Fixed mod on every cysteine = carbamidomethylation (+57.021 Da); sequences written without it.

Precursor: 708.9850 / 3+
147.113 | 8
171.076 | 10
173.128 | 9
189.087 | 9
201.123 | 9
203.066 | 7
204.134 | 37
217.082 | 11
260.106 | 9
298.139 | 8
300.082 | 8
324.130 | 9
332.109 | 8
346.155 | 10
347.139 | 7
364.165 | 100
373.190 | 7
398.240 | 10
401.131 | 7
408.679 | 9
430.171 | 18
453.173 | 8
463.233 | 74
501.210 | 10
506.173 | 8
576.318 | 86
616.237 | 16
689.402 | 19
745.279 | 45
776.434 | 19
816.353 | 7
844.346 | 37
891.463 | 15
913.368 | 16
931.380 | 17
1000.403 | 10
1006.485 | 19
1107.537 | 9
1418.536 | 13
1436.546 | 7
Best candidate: YEHADEVSSTDDSIIVCGK [secure]
Mods: only the fixed ones; Monoisotopic mass: 2123.9317 Da; Precursor mass error: +0.7 ppm; Cleavages seen: 16 of 18; Source protein: Glyceraldehyde-3-phosphate dehydrogenase (gap, C7GDN3); Measured neutral mass: 2123.933 Da; Residues whose order the peaks leave open: Y1-H3
Peaks accounted for: y1 = 147.113, int. ST-18 = 171.076, int. SI-28 = 173.128, int. ST = 189.087, int. SI = 201.123, int. DS = 203.066, y2 = 204.134, int. TD = 217.082, int. VC = 260.106, int. HAD = 324.130, int. TDD = 332.109, y3-18 = 346.155, y3-17 = 347.139, y3 = 364.165, int. IVC = 373.190, b3 = 430.171, int. EHAD = 453.173, y4 = 463.233, b4 = 501.210, y5 = 576.318, b5 = 616.237, y6 = 689.402, b6 = 745.279, y7 = 776.434, a7 = 816.353, b7 = 844.346, y8 = 891.463, b8-18 = 913.368, b8 = 931.380, b9-18 = 1000.403, y9 = 1006.485, y10 = 1107.537, b13-18 = 1418.536, b13 = 1436.546

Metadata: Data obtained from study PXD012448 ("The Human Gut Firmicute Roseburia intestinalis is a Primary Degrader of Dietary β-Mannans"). The biological source of the sample is Roseburia intestinalis L1-82. Proteins were proteolysed with trypsin. Which instrument and fragmentation? Q Exactive and HCD.